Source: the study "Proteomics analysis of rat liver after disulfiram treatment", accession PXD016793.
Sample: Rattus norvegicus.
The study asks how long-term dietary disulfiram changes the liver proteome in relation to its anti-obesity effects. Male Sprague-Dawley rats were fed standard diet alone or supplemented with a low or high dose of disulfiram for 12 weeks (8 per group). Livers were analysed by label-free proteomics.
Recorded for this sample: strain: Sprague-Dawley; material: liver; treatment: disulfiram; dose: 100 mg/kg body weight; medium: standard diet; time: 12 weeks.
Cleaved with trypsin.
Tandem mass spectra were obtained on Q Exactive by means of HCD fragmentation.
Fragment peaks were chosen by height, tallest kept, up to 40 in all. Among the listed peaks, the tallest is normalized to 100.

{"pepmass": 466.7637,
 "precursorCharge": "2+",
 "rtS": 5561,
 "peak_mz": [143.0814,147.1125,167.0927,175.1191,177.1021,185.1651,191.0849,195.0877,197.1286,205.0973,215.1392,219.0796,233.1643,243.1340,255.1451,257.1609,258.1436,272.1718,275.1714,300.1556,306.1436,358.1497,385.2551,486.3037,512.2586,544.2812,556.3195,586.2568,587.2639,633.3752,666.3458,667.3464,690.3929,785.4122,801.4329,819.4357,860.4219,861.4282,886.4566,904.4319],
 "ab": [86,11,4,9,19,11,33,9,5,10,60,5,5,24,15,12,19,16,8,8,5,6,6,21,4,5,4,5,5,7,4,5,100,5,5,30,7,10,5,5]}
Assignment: LEGFTLPR
Confidence: 0.99
Precursor mass error: +0.1 ppm
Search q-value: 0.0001
From protein: Xanthine dehydrogenase/oxidase (Xdh, P22985)
Protein's organism: Rattus norvegicus
Measured neutral mass: 931.513 Da
Residues whose order the peaks leave open: none
Peak identities:
175.1191  y1+
177.1021  internal-GF-CO
205.0973  internal-GF
215.1392  a2+
243.1340  b2+
255.1451  y2-NH3+
272.1718  y2+
300.1556  b3+
306.1436  internal-GFT
385.2551  y3+
486.3037  y4+
633.3752  y5+
690.3929  y6+
801.4329  y7-H2O+
819.4357  y7+